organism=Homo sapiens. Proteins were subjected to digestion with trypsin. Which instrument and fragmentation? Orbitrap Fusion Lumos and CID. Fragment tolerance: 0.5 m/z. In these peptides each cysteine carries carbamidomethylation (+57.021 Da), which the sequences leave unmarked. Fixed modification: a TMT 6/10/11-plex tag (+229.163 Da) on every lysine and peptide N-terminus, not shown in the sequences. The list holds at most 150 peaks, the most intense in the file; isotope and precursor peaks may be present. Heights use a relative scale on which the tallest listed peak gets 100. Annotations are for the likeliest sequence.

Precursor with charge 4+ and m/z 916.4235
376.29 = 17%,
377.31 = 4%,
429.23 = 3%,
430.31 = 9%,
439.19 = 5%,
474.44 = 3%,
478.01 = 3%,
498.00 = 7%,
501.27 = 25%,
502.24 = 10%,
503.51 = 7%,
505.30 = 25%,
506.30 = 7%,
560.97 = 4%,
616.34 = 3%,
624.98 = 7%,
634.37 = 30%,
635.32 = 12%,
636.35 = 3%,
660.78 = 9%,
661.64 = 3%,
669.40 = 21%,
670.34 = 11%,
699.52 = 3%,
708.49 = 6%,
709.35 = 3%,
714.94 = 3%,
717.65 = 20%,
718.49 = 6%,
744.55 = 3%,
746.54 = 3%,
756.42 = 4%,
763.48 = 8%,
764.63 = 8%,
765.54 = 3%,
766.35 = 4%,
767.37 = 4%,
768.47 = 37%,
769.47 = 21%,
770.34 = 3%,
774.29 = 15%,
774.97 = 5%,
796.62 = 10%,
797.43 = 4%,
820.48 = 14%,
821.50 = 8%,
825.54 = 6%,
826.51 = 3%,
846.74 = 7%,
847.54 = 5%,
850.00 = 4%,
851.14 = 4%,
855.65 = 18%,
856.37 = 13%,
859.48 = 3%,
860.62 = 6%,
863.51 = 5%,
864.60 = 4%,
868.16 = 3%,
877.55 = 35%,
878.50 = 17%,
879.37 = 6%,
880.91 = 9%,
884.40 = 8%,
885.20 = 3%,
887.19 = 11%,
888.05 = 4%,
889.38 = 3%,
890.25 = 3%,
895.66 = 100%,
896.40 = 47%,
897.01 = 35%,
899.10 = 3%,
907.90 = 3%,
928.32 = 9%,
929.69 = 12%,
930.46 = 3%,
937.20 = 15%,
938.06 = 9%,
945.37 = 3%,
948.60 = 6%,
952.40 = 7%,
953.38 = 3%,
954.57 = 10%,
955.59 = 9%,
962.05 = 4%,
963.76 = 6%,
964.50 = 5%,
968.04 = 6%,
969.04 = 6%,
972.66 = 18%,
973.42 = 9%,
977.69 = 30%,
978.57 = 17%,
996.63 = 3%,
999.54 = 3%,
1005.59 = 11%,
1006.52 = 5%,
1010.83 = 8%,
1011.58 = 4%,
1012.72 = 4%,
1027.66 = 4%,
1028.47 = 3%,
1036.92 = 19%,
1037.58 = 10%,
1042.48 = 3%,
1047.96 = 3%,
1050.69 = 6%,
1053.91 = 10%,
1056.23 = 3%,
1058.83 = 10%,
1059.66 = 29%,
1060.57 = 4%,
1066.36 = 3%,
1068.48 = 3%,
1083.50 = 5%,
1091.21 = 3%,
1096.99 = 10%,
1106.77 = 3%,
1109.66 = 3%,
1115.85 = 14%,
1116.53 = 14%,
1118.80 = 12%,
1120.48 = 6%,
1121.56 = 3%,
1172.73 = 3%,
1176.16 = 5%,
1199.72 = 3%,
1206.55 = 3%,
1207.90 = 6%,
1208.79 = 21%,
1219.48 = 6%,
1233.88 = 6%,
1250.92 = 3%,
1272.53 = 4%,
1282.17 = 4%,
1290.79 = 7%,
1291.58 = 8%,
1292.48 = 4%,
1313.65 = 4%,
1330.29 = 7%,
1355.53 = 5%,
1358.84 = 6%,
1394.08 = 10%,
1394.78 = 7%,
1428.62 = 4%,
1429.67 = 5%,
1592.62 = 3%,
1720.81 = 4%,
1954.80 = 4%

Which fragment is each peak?
b15 2+	895.66
b6	768.47
y6	877.55
y3	634.37
b16 2+	977.69
b3	501.27
y2	505.30
b5	669.40
b6 isotope	769.47
y12 2+	717.65
y17 2+	1036.92
y16 2+	972.66
y14 2+	855.65
y6 isotope	878.50
y1	376.29
y15 2+	937.20
y5	820.48
b18 2+	1115.85
y3 isotope	635.32
b15-H2O 2+	887.19
b5 isotope	670.34
y8	1005.59
b24 2+	1394.08
b17 2+	1058.83
b8	954.57
b3 isotope	502.24
b13 2+	796.62
b2	430.31
y4	763.48
y5 isotope	821.50
y2 isotope	506.30
y7	948.60
y9	1120.48
b7	825.54
y8 isotope	1006.52
b9	1083.50
b12	1428.62
b11	1313.65
y1 isotope	377.31
b7 isotope	826.51
y3-H2O	616.34
y9 isotope	1121.56
y6-H2O	859.48

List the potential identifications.
EAAPAVGEEDDDYQAYYLNAQDGAGGEEEK
Confidence: 99%

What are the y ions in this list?
y1, y2, y3, y4, y5, y6, y7, y8, y9, y12, y14, y15, y16 and y17.

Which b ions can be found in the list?
b2, b3, b5, b6, b7, b8, b9, b11, b12, b13, b15, b16, b17, b18 and b24.